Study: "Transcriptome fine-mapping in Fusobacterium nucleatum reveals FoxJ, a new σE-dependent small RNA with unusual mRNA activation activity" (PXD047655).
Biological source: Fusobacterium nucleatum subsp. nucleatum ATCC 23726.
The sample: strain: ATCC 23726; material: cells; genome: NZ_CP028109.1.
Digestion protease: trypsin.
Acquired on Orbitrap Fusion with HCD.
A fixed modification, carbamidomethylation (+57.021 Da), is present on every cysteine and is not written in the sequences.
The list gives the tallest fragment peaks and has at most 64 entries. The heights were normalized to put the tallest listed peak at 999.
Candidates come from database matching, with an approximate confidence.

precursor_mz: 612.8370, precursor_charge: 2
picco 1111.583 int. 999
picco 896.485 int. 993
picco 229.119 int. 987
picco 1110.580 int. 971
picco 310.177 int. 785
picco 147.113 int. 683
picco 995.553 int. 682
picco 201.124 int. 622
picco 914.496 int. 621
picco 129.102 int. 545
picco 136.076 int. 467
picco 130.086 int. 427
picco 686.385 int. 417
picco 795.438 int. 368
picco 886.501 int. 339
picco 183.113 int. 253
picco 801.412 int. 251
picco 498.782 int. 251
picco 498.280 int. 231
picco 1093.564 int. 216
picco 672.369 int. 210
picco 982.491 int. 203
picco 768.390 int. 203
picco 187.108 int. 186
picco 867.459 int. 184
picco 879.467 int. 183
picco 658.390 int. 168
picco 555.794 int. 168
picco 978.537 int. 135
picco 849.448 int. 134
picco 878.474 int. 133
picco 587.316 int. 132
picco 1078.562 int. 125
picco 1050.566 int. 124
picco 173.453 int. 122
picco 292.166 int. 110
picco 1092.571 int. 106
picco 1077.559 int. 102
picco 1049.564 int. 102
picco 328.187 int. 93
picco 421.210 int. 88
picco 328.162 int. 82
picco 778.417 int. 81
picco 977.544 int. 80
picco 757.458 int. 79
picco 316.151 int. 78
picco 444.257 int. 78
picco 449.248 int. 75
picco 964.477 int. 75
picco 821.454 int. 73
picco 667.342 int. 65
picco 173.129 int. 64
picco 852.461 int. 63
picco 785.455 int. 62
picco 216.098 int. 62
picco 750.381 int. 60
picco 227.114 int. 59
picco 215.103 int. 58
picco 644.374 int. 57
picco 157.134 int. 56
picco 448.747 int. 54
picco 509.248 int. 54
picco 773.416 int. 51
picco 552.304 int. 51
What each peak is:
ion	m/z
y1-H2O	129.10
y1-NH3	130.09
immonium Y	136.08
y1	147.11
int(DV-CO)	187.11
a2	201.12
int(DV)	215.10
b2	229.12
y2-H2O	292.17
y2	310.18
int(DVT)	316.15
b3	328.19
y3-H2O	421.21
int(VTSR)	444.26
y7²⁺	448.75
y7²⁺ 13C	449.25
y8²⁺	498.28
y8²⁺ 13C	498.78
y4	552.30
y9²⁺	555.79
a6	644.37
b6	672.37
a7	757.46
y6-NH3	778.42
b7	785.46
y6	795.44
y7-H2O	878.47
a8	886.50
y7	896.49
b8	914.50
y8-H2O	977.54
y8	995.55
a9	1049.56
a9 13C	1050.57
b9	1077.56
b9 13C	1078.56
y9-H2O	1092.57
y9-NH3	1093.56
y9	1110.58
y9 13C	1111.58
Peptide: IDVTSRLEYK picked at isotope +1, probability 90%
Intensity explained: 80%
Bonds covered: 8 of 9
Measured neutral mass: 1223.659 Da (M+1 peak)
Residues whose order the peaks leave open: S5-R6